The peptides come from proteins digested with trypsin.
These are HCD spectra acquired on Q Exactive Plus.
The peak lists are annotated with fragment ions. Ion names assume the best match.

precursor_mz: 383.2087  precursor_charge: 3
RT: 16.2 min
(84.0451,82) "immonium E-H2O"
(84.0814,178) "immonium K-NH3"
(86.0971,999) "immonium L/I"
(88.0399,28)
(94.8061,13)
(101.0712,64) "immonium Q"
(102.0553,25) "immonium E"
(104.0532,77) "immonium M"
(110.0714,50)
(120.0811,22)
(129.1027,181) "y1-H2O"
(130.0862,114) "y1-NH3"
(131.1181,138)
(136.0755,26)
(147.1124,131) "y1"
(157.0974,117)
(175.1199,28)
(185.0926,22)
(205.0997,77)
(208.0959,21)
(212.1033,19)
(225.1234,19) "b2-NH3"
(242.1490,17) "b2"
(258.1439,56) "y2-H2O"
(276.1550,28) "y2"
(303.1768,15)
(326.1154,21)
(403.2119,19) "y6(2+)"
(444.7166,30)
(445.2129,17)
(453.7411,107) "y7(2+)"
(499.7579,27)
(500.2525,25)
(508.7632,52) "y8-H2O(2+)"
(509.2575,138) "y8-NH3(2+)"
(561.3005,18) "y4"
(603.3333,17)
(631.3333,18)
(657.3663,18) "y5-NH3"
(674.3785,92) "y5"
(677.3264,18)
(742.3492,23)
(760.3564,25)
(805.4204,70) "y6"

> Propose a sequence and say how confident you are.
LQTMLREEK, 99%

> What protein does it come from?
Type I protein secretion ATP-binding protein RsaD (rsaD, A0A0H3C5F7), residues 307 to 315.

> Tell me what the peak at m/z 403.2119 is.
That peak, m/z 403.2119, is y6(2+): the last 6 residues (MLREEK), charge 2+.